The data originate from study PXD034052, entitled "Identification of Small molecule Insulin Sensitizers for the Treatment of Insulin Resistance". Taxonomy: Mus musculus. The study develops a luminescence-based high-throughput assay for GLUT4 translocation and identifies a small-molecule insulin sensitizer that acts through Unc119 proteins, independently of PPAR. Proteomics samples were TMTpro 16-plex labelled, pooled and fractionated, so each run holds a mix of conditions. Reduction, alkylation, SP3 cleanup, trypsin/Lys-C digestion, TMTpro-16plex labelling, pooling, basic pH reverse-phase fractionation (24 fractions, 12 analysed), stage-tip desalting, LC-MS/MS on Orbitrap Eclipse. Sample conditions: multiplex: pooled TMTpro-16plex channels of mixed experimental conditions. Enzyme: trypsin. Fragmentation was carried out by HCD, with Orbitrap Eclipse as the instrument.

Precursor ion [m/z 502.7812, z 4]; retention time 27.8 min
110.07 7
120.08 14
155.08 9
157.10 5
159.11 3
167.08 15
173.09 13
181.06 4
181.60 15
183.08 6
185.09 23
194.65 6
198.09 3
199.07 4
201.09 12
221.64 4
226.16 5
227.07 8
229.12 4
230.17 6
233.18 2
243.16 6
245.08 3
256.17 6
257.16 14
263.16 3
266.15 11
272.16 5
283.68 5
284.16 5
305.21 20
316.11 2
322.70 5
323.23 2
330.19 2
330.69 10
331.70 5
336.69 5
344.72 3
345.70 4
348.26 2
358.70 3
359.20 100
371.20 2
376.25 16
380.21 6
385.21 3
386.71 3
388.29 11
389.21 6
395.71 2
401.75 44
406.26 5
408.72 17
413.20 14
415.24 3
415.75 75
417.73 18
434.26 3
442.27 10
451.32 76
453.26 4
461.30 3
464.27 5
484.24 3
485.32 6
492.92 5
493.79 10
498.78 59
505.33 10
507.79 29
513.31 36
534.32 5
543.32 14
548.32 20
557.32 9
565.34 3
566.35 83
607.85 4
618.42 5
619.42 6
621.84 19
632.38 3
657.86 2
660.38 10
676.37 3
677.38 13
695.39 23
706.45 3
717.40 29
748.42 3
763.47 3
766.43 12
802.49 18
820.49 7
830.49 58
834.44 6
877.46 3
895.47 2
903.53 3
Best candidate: [+304.2071]-AHFGLPSVEAEDK[+304.2071] (0.99)
Modified residues: a TMTpro tag on the N-terminus and a TMTpro tag on K13 | Calculated mass: 2007.0922 Da | Precursor mass error: +1.7 ppm | Explained intensity: 73% | Bond coverage: 12 of 12 | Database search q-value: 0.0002 | Species: Mus musculus | Stretches of unproven order: none
What each peak is: immonium H = 110.07; immonium F = 120.08; internal PS-CO = 157.10; internal PS-H2O = 167.08; internal EA-CO = 173.09; internal EA-H2O = 183.08; internal PS = 185.09; internal EA = 201.09; y1 2+ = 226.16; internal ED-H2O = 227.07; internal VE = 229.12; internal ED = 245.08; b2 2+ = 257.16; internal PSV-H2O = 266.15; y2 2+ = 283.68; internal PSV = 284.16; cleaved tag = 305.21; internal AED = 316.11; b3 2+ = 330.69; a1 = 348.26; b4 2+ = 359.20; b1 = 376.25; internal PSVE = 413.20; b5 2+ = 415.75; y1 = 451.32; b6 2+ = 464.27; internal PSVEA = 484.24; a2 = 485.32; b7-H2O 2+ = 498.78; b7 2+ = 507.79; b2 = 513.31; b8-H2O 2+ = 548.32; b8 2+ = 557.32; y2 = 566.35; b9 2+ = 621.84; a3 = 632.38; b3 = 660.38; y3-H2O = 677.38; y3 = 695.39; b4 = 717.40; y4-H2O = 748.42; y4 = 766.43; a5 = 802.49; b5 = 830.49; y5-H2O = 877.46; y5 = 895.47